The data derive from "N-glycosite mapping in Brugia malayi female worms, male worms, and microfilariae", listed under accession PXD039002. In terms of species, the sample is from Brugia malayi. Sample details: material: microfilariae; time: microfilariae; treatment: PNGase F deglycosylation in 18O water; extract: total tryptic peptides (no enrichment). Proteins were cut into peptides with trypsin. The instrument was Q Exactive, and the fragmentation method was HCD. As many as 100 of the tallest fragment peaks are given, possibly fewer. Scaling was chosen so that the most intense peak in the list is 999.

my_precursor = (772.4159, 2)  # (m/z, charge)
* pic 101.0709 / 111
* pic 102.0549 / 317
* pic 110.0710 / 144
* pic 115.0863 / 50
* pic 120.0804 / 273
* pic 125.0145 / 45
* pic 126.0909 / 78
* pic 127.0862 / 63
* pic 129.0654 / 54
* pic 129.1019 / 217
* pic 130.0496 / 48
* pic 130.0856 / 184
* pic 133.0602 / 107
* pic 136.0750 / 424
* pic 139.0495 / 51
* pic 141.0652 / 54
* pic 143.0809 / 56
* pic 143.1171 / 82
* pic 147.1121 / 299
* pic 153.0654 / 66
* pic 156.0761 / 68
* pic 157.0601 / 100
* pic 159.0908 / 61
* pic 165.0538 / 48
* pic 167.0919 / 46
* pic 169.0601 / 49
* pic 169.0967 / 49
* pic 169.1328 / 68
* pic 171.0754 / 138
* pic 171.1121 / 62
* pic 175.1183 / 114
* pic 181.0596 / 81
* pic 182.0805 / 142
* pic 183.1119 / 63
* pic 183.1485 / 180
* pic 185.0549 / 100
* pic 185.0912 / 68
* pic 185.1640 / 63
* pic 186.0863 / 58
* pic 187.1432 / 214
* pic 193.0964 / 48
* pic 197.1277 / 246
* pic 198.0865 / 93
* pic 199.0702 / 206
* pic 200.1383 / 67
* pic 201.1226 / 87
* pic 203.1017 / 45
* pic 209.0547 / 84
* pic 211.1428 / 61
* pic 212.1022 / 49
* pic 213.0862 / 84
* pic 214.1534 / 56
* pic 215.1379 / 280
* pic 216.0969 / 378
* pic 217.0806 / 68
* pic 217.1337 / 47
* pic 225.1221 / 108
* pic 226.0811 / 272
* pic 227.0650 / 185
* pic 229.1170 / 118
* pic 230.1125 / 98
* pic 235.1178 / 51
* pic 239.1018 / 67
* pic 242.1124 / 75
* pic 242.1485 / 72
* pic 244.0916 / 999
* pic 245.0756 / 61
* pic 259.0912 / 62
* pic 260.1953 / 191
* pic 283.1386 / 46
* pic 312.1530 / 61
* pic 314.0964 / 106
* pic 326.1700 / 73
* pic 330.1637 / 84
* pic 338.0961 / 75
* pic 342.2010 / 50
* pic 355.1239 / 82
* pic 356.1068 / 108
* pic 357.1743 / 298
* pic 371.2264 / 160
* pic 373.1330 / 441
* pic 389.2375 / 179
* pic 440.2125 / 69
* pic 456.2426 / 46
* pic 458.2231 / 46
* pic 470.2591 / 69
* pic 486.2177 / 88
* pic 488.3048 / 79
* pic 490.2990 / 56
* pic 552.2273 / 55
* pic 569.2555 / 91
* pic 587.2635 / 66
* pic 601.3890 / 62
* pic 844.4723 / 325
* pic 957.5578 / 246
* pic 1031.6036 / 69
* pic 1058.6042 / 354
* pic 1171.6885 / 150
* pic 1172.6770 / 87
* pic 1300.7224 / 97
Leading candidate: NEELTIDQLVEIK (prob. 99%)
PTMs: none; Molecular formula: C67H114N16O25; Matched intensity: 59%; Backbone bonds with an ion: 10 of 12; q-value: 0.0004; Precursor neutral mass: 1542.817 Da
Ions assigned:
b2+ 244.09
b3+ 373.13
a2+ 216.10
y9+ 1058.60
y7+ 844.47
imm(E) 102.05
y1+ 147.11
int(IDQ) 357.17
int(LT) 215.14
b2-H2O+ 226.08
int(LT-H2O) 197.13
y8+ 957.56
y1-H2O+ 129.10
int(LT-CO) 187.14
y2+ 260.20
b2-NH3+ 227.07
y1-NH3+ 130.09
y3+ 389.24
y3-H2O+ 371.23
y10+ 1171.69
int(ID) 229.12
imm(Q) 101.07
b3-NH3+ 356.11
y11+ 1300.72
b5-H2O+ 569.26
b4+ 486.22
int(ID-CO) 201.12
int(TID) 330.16
b3-H2O+ 355.12
y4+ 488.30
int(QL) 242.15
int(IDQL) 470.26
b5+ 587.26
y5+ 601.39
int(EE) 259.09
int(TID-H2O) 312.15
int(QL-CO) 214.15
int(LVE) 342.20
int(DQLV) 456.24
a4+ 458.22